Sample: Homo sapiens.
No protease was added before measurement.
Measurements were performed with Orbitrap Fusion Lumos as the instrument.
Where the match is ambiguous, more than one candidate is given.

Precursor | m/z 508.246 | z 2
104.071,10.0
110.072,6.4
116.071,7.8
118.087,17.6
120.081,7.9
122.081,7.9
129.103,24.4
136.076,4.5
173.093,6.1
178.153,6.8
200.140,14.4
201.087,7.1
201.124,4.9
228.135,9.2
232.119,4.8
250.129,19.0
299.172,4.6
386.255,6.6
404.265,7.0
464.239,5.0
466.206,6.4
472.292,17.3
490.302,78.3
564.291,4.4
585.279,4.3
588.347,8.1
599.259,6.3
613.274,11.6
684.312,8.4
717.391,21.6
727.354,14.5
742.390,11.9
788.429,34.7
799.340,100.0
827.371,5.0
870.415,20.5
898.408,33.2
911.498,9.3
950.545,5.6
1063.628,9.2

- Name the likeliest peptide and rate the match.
  AEQHFADVV
Confidence: 0.99

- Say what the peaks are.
  imm. H 110.072, y1 118.087, imm. F 120.081, a2 173.093, b2 201.087, b4 466.206, a5 585.279, b5 613.274, b6 684.312, b7 799.340, a8 870.415, b8 898.408